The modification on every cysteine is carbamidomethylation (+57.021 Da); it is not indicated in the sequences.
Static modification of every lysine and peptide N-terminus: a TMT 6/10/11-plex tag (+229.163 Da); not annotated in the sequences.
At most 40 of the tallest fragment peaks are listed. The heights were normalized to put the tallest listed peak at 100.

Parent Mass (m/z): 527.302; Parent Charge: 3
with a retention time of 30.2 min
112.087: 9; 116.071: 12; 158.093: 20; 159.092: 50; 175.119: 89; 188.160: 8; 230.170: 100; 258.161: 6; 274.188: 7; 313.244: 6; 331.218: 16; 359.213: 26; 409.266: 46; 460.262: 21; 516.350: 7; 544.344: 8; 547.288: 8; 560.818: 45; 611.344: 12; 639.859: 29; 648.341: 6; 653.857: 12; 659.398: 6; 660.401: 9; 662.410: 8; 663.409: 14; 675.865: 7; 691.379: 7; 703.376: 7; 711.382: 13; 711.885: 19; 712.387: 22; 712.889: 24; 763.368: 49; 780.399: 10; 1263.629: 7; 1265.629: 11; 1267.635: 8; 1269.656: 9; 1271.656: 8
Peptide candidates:
1. ETSTDKWVR | very high
Modified residues: only the fixed ones; Elemental formula: C64[13C]8H116N16[15N]2O21; Monoisotopic mass: 1578.8772 Da; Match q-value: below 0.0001; Measured neutral mass: 1578.884 Da; Stretches of unproven order: none
Peak annotations: 175.119: y1; 274.188: y2; 409.266: y4^2; 611.344: y8^2; 359.213: b1; 460.262: b2; 547.288: b3; 648.341: b4; 763.368: b5; 560.818: b6^2; 653.857: b7^2; 158.093: y1-NH3; 331.218: a1; 516.350: internal KW-CO; 544.344: internal KW; 112.087: imm(R-NH3); 159.092: imm(W); 230.170: whole tag

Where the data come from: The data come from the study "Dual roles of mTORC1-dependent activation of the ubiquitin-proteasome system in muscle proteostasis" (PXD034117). This one is from Mus musculus. Recorded for this sample: material: skeletal muscle. The proteins were cleaved with trypsin. These spectra were measured on Q Exactive HF.